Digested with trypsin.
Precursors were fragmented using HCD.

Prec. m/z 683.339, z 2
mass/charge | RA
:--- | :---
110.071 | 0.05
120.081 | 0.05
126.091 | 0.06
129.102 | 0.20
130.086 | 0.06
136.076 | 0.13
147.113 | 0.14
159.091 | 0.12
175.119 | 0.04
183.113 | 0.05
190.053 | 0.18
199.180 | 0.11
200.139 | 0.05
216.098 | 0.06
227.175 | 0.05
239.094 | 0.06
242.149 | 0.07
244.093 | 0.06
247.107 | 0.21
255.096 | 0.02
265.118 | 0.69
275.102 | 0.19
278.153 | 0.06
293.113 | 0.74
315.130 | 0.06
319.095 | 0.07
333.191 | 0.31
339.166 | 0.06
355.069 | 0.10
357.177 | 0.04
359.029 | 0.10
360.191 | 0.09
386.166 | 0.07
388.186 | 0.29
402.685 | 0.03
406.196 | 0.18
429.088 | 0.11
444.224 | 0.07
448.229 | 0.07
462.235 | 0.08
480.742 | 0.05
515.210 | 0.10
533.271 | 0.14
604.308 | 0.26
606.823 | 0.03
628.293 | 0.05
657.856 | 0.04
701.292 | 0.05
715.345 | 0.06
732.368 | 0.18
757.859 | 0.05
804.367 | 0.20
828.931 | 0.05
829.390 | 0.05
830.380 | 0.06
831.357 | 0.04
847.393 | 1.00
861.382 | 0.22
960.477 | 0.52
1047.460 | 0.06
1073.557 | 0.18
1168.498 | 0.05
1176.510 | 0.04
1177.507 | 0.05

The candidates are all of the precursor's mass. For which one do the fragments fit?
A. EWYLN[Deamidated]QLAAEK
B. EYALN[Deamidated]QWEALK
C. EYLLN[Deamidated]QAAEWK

The answer is C. b and y ions matched in the spectrum: 1 for A, 3 for B and 12 for C.

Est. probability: 0.98
Peak annotations: [(147.113, "y1"), (333.191, "y2"), (462.235, "y3"), (533.271, "y4"), (604.308, "y5"), (732.368, "y6"), (847.393, "y7"), (960.477, "y8"), (480.742, "y8^2"), (1073.557, "y9"), (293.113, "b2"), (406.196, "b3"), (129.102, "y1-H2O"), (130.086, "y1-NH3"), (444.224, "y3-H2O"), (715.345, "y6-NH3"), (829.390, "y7-H2O"), (275.102, "b2-H2O"), (388.186, "b3-H2O"), (265.118, "a2"), (199.180, "internal LL-CO"), (216.098, "internal N[Deamidated]Q-CO"), (227.175, "internal LL"), (244.093, "internal N[Deamidated]Q"), (315.130, "internal N[Deamidated]QA"), (357.177, "internal LN[Deamidated]Q"), (386.166, "internal N[Deamidated]QAA"), (136.076, "Imm-Y"), (159.091, "Imm-W")]